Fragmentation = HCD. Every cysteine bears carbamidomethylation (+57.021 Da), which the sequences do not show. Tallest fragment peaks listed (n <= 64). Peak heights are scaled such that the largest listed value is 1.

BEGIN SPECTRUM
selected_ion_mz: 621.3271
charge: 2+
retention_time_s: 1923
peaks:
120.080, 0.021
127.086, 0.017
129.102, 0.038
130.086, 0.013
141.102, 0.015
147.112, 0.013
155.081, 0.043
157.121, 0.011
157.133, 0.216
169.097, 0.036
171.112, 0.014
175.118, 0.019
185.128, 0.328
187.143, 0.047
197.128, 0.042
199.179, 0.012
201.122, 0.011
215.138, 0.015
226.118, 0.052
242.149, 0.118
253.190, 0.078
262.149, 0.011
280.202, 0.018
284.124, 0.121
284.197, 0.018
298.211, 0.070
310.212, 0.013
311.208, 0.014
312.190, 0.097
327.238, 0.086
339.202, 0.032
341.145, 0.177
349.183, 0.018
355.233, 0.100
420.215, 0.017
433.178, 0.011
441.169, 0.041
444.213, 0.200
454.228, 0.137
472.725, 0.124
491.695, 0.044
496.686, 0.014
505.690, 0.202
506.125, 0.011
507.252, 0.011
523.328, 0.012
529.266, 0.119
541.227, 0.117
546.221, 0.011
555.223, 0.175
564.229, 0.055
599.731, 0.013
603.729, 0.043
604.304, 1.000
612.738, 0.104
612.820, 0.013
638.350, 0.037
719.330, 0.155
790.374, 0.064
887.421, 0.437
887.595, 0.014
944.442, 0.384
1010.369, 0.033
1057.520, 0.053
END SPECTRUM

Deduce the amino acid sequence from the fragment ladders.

For precursor m/z 621.3271 and charge 2+: neutral mass 1240.640 Da.

Start at 19.018 (water plus a proton) and follow the y series from the C-terminus:
y1 175.118: +156.100 = R
y2 262.149: +87.031 = S
y3 349.183: +87.034 = S
y4 420.215: +71.032 = A
y5 507.252: +87.037 = S
y6 604.304: +97.052 = P
y7 719.330: +115.026 = D
y8 790.374: +71.044 = A
y9 887.421: +97.047 = P
y10 944.442: +57.021 = G
y11 1057.520: +113.078 = L/I
MH+ minus the last y ion: 184.13 = a gap (could be A + L/I, in either order)

b-ion series, N-terminus onward, starting at 1.007 (a proton):
b2 185.128: +184.121 = a gap (could be A + L/I, in either order)
b3 298.211: +113.083 = L/I
b4 355.233: +57.022 = G
b6 523.328: +168.095 = a gap (could be A + P, in either order)
b7 638.350: +115.022 = D

The steps fix <gap 184.121>LGPADPSASSR, where a mass stands for residues that they leave open. Mass does not tell L from I, so L stands for either.

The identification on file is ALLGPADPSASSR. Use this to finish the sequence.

AL weighs 184.121, for the gap of 184.121.
Peptide mass: 1240.641 Da (calculated).

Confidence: high
Peak labels: internal GP-CO 127.086, internal PA-CO 141.102, internal GP 155.081, a2 157.133, internal PA 169.097, internal LG 171.112, y1 175.118, b2 185.128, internal GPA 226.118, y2 262.149, b3-H2O 280.202, internal PAD 284.124, internal LLG 284.197, b3 298.211, a4 327.238, internal LGPA 339.202, internal GPAD 341.145, y3 349.183, b4 355.233, y4 420.215, y9++ 444.213, y10++ 472.725, y5 507.252, b6 523.328, y11++ 529.266, y6 604.304, b7 638.350, y7 719.330, y8 790.374, y9 887.421, y10 944.442, y11 1057.520